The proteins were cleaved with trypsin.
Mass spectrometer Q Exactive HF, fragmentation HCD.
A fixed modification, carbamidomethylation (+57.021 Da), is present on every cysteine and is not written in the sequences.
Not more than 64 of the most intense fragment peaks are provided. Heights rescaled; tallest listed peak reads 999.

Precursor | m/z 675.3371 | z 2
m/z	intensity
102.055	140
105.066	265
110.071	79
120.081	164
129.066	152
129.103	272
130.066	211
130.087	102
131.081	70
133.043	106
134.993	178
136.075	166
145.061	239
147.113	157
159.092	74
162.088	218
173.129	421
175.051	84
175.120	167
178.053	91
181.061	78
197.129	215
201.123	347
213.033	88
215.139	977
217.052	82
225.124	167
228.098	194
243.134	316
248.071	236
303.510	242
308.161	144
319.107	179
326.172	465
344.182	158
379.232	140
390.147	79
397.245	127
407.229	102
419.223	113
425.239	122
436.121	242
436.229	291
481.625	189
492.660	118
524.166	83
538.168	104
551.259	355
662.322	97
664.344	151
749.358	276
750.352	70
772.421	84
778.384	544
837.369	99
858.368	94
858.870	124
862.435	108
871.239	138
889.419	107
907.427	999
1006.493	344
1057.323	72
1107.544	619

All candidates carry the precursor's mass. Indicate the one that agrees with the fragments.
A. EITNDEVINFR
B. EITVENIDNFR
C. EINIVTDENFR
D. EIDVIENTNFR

Answer: B
b and y ions with a match: 6 for A, 10 for B, 4 for C and 4 for D.

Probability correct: 99%
Peak labels: a(1)+ (102.055) | imm. F (120.081) | int(TV-CO) (173.129) | y(1)+ (175.120) | int(TV) (201.123) | a(2)+ (215.139) | b(2)-H2O+ (225.124) | b(2)+ (243.134) | b(3)-H2O+ (326.172) | b(3)+ (344.182) | b(4)-H2O+ (425.239) | y(3)+ (436.229) | y(4)+ (551.259) | y(5)+ (664.344) | y(6)+ (778.384) | y(7)-H2O+ (889.419) | y(7)+ (907.427) | y(8)+ (1006.493) | y(9)+ (1107.544)